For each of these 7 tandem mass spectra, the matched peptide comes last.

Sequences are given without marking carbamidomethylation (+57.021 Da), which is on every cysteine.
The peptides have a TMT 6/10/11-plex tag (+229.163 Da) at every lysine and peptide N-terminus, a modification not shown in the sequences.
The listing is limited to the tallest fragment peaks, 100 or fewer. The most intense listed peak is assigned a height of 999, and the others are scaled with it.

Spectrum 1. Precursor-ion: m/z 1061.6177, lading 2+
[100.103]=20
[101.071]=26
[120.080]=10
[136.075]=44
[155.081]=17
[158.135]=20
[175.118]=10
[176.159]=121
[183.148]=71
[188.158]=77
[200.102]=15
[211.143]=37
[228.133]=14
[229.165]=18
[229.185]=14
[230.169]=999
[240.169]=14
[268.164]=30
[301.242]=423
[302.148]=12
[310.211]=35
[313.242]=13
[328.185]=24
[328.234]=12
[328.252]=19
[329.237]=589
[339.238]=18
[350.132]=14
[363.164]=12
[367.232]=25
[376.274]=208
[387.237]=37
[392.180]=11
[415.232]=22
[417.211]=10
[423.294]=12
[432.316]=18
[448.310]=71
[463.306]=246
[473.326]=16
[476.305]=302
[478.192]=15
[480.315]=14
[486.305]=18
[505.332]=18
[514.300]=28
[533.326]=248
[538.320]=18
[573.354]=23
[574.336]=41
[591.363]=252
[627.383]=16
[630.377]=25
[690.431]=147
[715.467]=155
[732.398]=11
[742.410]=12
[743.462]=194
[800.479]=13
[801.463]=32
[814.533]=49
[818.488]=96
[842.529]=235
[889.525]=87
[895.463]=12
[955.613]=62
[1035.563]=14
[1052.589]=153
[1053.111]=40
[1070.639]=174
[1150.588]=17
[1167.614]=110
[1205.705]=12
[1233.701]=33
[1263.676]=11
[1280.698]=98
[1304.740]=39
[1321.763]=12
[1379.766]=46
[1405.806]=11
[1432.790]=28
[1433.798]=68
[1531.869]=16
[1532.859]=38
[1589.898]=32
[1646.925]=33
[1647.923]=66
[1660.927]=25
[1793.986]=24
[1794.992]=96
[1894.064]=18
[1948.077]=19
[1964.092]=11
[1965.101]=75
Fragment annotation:
101.071: imm. Q
120.080: imm. F
136.075: imm. Y
155.081: internal-GP
183.148: internal-PI-CO
200.102: internal-AQ
211.143: internal-PI
228.133: internal-QV
230.169: whole tag
268.164: internal-GPI
301.242: a1
302.148: internal-FGP
310.211: internal-PIV
328.185: internal-VID
329.237: b1
350.132: internal-DYA
363.164: internal-YAQ
367.232: internal-GPIV
376.274: y1
392.180: internal-IDY
415.232: internal-FGPI
423.294: internal-PIVI
448.310: a2
463.306: y2
476.305: b2
478.192: internal-DYAQ
505.332: a3
533.326: b3
538.320: internal-PIVID
573.354: y3-H2O
574.336: y3-NH3
591.363: y3
630.377: b4
690.431: y4
715.467: a5
743.462: b5
800.479: y5-H2O
801.463: y5-NH3
814.533: a6
818.488: y5
842.529: b6
889.525: y6
955.613: b7
1035.563: y7-NH3
1052.589: y7
1070.639: b8
1150.588: y8-NH3
1167.614: y8
1205.705: a9
1233.701: b9
1263.676: y9-NH3
1280.698: y9
1304.740: b10
1379.766: y10
1432.790: b11
1531.869: b12
1589.898: y12
1646.925: y13
1793.986: y14
Top candidate: VFGPIVIDYAQVQSK (confidence 99%)
Precursor error: -1.5 ppm; Neutral mass: 2121.221 Da; Order taken from the database: none

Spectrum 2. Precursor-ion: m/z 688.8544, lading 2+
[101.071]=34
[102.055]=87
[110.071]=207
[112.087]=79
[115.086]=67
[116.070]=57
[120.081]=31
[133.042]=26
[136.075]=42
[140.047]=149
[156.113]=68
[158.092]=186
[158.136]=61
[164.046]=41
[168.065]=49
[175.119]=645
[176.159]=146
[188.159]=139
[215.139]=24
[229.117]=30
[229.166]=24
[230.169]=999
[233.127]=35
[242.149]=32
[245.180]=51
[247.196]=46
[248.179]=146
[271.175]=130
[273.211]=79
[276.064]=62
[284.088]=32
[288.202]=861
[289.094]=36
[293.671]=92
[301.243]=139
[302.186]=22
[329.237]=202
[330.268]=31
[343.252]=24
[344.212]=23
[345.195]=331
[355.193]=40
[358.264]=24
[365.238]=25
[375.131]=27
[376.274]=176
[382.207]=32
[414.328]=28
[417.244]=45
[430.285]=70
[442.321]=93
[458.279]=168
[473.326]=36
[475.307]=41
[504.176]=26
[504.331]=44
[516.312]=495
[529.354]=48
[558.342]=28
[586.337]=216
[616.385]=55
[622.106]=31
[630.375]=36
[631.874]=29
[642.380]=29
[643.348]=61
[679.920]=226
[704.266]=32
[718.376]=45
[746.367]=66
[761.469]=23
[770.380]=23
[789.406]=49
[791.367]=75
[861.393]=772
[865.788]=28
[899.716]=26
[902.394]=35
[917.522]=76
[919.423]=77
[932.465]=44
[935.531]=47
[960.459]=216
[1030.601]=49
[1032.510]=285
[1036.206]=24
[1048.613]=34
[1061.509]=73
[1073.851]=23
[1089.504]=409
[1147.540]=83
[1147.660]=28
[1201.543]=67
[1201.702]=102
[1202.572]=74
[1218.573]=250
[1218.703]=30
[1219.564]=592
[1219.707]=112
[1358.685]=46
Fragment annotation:
101.071: imm. Q
102.055: imm. E
112.087: imm. R-NH3
133.042: imm. C(cam)
158.092: y1-NH3
175.119: y1
229.117: internal-VE
230.169: whole tag
242.149: internal-LQ
271.175: y2-NH3
276.064: internal-CD
288.202: y2
289.094: internal-QC
345.195: b1
375.131: internal-CDV
417.244: y3
430.285: a2
458.279: b2
504.176: internal-CDVE
516.312: y4
558.342: a3
586.337: b3
718.376: a4
746.367: b4
791.367: y6
861.393: b5
902.394: y7-NH3
919.423: y7
932.465: a6
960.459: b6
1032.510: y8
1061.509: a7
1089.504: b7
Top candidate: DLQCDVELR (confidence 99%)
Precursor error: -1.9 ppm; Neutral mass: 1375.694 Da; Order taken from the database: none

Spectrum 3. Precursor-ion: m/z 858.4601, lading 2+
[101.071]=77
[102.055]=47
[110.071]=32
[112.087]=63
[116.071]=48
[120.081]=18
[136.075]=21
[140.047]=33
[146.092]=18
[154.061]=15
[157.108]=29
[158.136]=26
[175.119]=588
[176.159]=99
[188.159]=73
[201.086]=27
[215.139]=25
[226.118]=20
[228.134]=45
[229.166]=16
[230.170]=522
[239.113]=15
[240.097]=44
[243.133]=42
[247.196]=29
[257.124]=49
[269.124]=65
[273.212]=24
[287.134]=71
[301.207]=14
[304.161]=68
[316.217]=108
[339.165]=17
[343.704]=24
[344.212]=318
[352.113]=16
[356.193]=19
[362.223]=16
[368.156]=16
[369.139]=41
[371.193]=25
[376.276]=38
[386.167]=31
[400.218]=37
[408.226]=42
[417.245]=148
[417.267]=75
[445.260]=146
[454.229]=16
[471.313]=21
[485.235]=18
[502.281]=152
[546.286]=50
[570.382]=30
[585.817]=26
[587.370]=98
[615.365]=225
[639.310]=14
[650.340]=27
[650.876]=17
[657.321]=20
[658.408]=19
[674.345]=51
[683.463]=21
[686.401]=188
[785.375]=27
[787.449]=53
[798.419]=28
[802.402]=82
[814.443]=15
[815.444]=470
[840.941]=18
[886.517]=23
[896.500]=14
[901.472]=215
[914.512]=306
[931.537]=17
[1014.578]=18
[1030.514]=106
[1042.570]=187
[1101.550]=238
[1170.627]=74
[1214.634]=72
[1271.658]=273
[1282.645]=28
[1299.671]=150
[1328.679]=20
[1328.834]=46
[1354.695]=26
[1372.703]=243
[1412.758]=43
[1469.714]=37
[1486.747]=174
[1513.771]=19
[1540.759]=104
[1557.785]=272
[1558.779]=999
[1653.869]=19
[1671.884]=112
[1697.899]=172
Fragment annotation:
101.071: imm. Q
102.055: imm. E
112.087: imm. R-NH3
157.108: y1-H2O
175.119: y1
201.086: internal-AE
215.139: internal-EI-CO
228.134: internal-VQ
230.170: whole tag
243.133: internal-EI
257.124: internal-QQ
287.134: y2-NH3
304.161: y2
316.217: a1
344.212: b1
356.193: internal-VQQ
368.156: internal-QQE-H2O
371.193: internal-QEI
386.167: internal-QQE
400.218: y3-NH3
417.245: y3
417.267: a2
445.260: b2
485.235: internal-EVQQ
502.281: b3
546.286: y4
587.370: a4
615.365: b4
657.321: y5-NH3
658.408: a5
674.345: y5
686.401: b5
785.375: y6-NH3
787.449: a6
798.419: b6-NH3
802.402: y6
815.444: b6
886.517: a7
896.500: b7-H2O
901.472: y7
914.512: b7
1014.578: a8
1030.514: y8
1042.570: b8
1101.550: y9
1170.627: b9
1214.634: y10
1271.658: y11
1282.645: b10-NH3
1299.671: b10
1354.695: y12-H2O
1372.703: y12
1412.758: b11
Top candidate: NTGLAEVQQEIER (confidence 99%)
Precursor error: +0.2 ppm; Neutral mass: 1714.906 Da; Order taken from the database: none

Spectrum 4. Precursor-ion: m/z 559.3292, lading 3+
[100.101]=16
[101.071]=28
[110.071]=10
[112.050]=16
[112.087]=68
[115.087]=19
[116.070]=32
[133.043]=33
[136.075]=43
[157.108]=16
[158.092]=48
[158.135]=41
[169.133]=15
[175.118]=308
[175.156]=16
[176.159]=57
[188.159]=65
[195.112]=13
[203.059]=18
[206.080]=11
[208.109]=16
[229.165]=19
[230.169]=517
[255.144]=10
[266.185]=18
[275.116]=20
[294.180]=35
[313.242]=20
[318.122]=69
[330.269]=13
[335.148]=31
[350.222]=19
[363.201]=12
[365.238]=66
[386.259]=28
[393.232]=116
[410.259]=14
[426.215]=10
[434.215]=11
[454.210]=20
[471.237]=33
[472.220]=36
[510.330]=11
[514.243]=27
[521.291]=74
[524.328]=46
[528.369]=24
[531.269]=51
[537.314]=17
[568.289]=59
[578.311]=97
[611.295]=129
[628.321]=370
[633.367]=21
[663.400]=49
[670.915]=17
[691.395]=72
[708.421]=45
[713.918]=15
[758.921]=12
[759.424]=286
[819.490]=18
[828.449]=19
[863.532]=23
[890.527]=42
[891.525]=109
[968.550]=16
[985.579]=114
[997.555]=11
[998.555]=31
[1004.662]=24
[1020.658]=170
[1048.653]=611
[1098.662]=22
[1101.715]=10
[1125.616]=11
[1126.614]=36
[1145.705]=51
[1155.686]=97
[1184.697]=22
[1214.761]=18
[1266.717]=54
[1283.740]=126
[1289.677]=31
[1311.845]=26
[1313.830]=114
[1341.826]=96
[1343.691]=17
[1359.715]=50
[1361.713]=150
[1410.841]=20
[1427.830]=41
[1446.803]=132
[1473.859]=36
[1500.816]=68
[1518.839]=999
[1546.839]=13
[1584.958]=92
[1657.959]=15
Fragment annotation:
101.071: imm. Q
112.087: imm. R-NH3
133.043: imm. C(cam)
136.075: imm. Y
157.108: y1-H2O
158.092: y1-NH3
175.118: y1
230.169: whole tag
294.180: internal-PPV
318.122: y2-NH3
335.148: y2
365.238: a1
393.232: b1
434.215: y3
454.210: internal-PPVC
514.243: y4-NH3
521.291: b2
528.369: internal-GIK
531.269: y4
578.311: b3
611.295: y5-NH3
628.321: y5
663.400: a4
691.395: b4
968.550: y6-NH3
985.579: y6
1020.658: a5
1048.653: b5
1098.662: y7
1145.705: b6
1155.686: y8
1266.717: y9-NH3
1283.740: y9
1313.830: a8
1341.826: b8
Top candidate: YQGIKPPVCR (confidence 99%)
Precursor error: +0.7 ppm; Neutral mass: 1674.966 Da; Order taken from the database: none

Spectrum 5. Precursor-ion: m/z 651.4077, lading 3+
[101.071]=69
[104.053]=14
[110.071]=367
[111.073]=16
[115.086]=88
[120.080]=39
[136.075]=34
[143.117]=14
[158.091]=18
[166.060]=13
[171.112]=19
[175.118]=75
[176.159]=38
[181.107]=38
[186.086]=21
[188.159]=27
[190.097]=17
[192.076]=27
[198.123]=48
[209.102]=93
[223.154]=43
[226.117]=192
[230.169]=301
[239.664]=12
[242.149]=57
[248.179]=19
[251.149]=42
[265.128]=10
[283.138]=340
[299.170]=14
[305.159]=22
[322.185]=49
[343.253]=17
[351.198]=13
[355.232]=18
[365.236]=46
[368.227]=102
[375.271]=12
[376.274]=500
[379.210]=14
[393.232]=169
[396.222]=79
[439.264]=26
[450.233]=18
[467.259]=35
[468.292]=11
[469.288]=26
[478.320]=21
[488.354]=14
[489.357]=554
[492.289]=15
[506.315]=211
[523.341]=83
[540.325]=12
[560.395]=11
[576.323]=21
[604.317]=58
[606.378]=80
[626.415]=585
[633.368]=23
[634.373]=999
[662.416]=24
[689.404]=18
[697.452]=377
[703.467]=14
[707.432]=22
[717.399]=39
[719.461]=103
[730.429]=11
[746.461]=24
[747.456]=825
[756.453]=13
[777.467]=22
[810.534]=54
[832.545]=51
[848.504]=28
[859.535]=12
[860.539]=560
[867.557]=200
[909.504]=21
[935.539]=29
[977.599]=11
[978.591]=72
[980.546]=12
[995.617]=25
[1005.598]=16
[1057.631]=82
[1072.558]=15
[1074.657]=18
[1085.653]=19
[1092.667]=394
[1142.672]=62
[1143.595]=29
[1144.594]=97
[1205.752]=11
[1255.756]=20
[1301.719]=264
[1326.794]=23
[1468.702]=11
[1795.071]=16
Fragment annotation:
101.071: imm. Q
110.071: imm. H
111.073: imm. H isotope
136.075: imm. Y
143.117: internal-GI-CO
158.091: internal-QG-CO
171.112: internal-GI
181.107: internal-AH-CO
186.086: internal-QG
198.123: internal-PQ-CO
209.102: internal-AH
223.154: internal-HL-CO
226.117: internal-PQ
230.169: whole tag
242.149: internal-LQ
251.149: internal-HL
283.138: internal-PQG
299.170: internal-QGI
322.185: internal-IAH
355.232: internal-LQI
365.236: a1
376.274: y1
379.210: internal-GIAH
393.232: b1
396.222: internal-IPQG
467.259: internal-PQGIA
478.320: a2
489.357: y2
506.315: b2
604.317: internal-PQGIAH
606.378: a3
626.415: y3
634.373: b3
697.452: y4
719.461: a4
730.429: b4-NH3
747.456: b4
810.534: y5
832.545: a5
860.539: b5
867.557: y6
978.591: y7-NH3
995.617: y7
1085.653: b7
1092.667: y8
1142.672: b8
1205.752: y9
1255.756: b9
1326.794: b10
Top candidate: YLQIIPQGIAHLK (confidence 99%)
Precursor error: -0.6 ppm; Neutral mass: 1951.201 Da; Order taken from the database: none

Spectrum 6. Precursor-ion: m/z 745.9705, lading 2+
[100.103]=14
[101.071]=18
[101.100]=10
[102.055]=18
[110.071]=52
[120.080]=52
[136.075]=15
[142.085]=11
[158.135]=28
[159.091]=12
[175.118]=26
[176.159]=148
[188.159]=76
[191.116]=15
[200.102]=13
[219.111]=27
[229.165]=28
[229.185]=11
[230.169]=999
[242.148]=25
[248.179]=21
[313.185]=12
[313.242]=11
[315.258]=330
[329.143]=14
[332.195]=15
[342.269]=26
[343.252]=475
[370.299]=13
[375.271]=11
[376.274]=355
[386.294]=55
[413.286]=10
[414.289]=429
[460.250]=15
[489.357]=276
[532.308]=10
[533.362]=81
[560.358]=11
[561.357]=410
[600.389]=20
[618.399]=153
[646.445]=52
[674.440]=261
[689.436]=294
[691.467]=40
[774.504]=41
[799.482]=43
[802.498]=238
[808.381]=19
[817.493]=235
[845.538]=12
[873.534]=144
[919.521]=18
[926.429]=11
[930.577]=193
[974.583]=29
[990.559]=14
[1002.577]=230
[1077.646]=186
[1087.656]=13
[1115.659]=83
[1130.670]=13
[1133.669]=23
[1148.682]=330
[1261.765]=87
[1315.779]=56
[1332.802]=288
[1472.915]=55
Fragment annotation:
101.071: imm. Q
102.055: imm. E
120.080: imm. F
191.116: internal-AF-CO
200.102: internal-QA
219.111: internal-AF
230.169: whole tag
242.148: internal-LQ
313.185: internal-LQA
315.258: a1
329.143: internal-QAE
332.195: internal-AFL
343.252: b1
376.274: y1
386.294: a2
414.289: b2
460.250: internal-AFLQ
489.357: y2
533.362: a3
561.357: b3
600.389: y3-H2O
618.399: y3
646.445: a4
674.440: b4
689.436: y4
774.504: a5
799.482: y5-H2O
802.498: b5
817.493: y5
845.538: a6
873.534: b6
930.577: y6
974.583: a7
1002.577: b7
1077.646: y7
1115.659: b8
1130.670: y8-H2O
1148.682: y8
Top candidate: IAFLQAELK (confidence 99%)
Precursor error: -0.6 ppm; Neutral mass: 1489.926 Da; Order taken from the database: none

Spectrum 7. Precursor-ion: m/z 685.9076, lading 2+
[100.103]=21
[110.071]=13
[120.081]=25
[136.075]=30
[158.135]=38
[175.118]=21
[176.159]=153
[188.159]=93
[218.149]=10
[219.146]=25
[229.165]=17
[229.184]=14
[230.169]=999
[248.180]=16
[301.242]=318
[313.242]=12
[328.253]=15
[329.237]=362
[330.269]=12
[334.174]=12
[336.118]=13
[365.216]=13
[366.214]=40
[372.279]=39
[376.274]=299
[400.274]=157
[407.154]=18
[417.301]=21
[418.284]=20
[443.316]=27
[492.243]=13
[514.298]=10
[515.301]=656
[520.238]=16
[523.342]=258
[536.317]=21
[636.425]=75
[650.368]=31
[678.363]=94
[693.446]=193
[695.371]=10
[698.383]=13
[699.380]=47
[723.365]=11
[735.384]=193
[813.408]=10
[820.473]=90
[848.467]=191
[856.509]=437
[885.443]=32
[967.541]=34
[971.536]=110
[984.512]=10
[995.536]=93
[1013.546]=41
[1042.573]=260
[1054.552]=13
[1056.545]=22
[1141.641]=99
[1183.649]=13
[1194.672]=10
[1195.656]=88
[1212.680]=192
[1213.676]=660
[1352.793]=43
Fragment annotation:
120.081: imm. F
136.075: imm. Y
230.169: whole tag
301.242: a1
329.237: b1
334.174: internal-YGL
336.118: internal-DYG
372.279: a2
376.274: y1
400.274: b2
407.154: internal-ADYG
515.301: b3
523.342: y2
636.425: y3
650.368: a4
678.363: b4
693.446: y4
735.384: b5
820.473: a6
848.467: b6
856.509: y5
967.541: a7
971.536: y6
995.536: b7
1042.573: y7
Top candidate: VADYGLFK (confidence 99%)
Precursor error: -0.4 ppm; Neutral mass: 1369.801 Da; Order taken from the database: none

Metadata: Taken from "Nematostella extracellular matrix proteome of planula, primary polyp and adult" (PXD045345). Taxon: Nematostella vectensis. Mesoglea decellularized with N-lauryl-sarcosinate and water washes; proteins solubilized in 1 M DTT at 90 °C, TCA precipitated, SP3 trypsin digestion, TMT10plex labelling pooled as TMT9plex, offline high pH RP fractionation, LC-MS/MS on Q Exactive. Protease for the digest: trypsin. These spectra were measured on Q Exactive.